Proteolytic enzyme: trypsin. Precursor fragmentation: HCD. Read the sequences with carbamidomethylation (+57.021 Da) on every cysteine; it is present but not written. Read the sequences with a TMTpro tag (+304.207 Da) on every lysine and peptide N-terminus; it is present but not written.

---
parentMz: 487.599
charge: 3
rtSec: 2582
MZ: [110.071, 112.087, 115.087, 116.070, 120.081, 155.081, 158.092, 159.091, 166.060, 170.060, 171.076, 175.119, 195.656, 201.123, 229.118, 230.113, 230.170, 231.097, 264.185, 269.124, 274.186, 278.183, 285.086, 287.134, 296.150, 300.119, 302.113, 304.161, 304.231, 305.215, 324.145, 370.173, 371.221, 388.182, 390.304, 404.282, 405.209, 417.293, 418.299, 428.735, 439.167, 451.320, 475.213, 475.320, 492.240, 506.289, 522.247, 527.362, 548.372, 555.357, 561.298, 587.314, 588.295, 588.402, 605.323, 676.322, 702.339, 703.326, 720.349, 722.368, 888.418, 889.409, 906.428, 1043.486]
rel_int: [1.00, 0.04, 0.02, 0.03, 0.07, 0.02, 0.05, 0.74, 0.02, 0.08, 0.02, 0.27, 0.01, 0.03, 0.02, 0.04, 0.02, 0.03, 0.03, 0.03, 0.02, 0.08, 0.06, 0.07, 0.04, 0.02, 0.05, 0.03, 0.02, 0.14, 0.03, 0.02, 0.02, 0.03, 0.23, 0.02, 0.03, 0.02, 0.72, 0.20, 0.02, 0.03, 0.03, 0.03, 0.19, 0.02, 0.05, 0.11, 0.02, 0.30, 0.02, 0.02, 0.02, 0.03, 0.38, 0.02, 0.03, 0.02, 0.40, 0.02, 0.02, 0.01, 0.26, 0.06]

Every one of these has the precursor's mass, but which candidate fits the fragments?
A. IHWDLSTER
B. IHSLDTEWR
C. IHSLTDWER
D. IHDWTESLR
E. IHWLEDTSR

Select A (IHWDLSTER).

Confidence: very strong, 99%
Fragment ions: 175.119 [y1] | 304.161 [y2] | 405.209 [y3] | 492.240 [y4] | 605.323 [y5] | 720.349 [y6] | 906.428 [y7] | 1043.486 [y8] | 522.247 [y8 2+] | 418.299 [b1] | 555.357 [b2] | 278.183 [b2 2+] | 371.221 [b3 2+] | 428.735 [b4 2+] | 158.092 [y1-NH3] | 287.134 [y2-NH3] | 388.182 [y3-NH3] | 475.213 [y4-NH3] | 587.314 [y5-H2O] | 588.295 [y5-NH3] | 702.339 [y6-H2O] | 703.326 [y6-NH3] | 888.418 [y7-H2O] | 889.409 [y7-NH3] | 390.304 [a1] | 527.362 [a2] | 201.123 [internal-LS] | 229.118 [internal-DL] | 231.097 [internal-TE] | 296.150 [internal-HW-CO] | 302.113 [internal-WD] | 324.145 [internal-HW] | 110.071 [immonium H] | 112.087 [immonium R-NH3] | 159.091 [immonium W] | 305.215 [cleaved tag]